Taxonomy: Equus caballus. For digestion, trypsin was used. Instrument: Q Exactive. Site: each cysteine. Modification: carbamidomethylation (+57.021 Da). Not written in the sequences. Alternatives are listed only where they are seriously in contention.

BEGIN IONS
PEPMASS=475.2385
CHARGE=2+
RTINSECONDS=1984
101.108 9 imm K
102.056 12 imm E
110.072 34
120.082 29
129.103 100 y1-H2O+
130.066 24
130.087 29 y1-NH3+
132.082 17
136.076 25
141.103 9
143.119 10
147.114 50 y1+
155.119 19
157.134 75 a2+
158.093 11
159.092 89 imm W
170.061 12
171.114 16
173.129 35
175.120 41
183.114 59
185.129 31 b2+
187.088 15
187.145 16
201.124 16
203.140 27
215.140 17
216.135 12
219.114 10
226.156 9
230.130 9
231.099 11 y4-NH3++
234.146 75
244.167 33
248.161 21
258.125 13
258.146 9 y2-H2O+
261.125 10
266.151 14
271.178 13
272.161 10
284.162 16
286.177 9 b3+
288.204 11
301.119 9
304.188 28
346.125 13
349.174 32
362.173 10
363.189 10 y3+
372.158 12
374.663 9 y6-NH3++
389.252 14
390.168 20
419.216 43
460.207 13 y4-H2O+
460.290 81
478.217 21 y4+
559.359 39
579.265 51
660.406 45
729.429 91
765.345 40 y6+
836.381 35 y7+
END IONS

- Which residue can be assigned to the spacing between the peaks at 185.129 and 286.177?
  Delta = 101.048; match: threonine (T) (residue mass 101.048).

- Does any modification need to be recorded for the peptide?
  No, nothing to report.

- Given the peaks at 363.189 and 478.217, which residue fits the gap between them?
  The distance between the peaks is 115.028, which fits the residue mass of aspartate (D), 115.027.

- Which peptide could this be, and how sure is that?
  * LATWDSEK 99%

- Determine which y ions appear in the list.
  y1, y3, y4, y6 and y7.

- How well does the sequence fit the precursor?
  Error in ppm: +7.6 (calculated m/z 475.2349).